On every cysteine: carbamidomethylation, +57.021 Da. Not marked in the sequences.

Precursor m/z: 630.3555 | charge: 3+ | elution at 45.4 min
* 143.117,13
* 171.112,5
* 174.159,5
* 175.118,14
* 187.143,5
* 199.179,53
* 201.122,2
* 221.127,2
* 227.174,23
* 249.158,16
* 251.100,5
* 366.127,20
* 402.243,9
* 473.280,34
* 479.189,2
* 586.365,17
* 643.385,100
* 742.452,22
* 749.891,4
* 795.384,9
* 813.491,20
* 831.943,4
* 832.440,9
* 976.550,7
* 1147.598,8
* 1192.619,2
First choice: IIEGKGVTN[Deamidated]YAVGLAVQR (probable, 90%)
Modifications: deamidation on N9
Formula: C84H141N23O26
Calculated monoisotopic mass: 1888.0418 Da
Error: +1.5 ppm
Matched intensity: 81%
Bonds covered: 10 of 17
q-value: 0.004
Peak identities:
| m/z | ion |
|---|---|
| 175.118 | y(1) |
| 402.243 | y(3) |
| 473.280 | y(4) |
| 586.365 | y(5) |
| 643.385 | y(6) |
| 742.452 | y(7) |
| 813.491 | y(8) |
| 976.550 | y(9) |
| 1192.619 | y(11) |
| 831.943 | y(16) 2+ |
| 227.174 | b(2) |
| 1147.598 | b(11) |
| 199.179 | a(2) |
| 143.117 | internal AV-CO |
| 171.112 | internal AV |
| 201.122 | internal VT |

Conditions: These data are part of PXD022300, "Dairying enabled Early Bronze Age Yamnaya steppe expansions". Sample conditions: organism: Homo sapiens; material: dental calculus (ancient). The digest was prepared with trypsin. These spectra were measured on Q Exactive HF.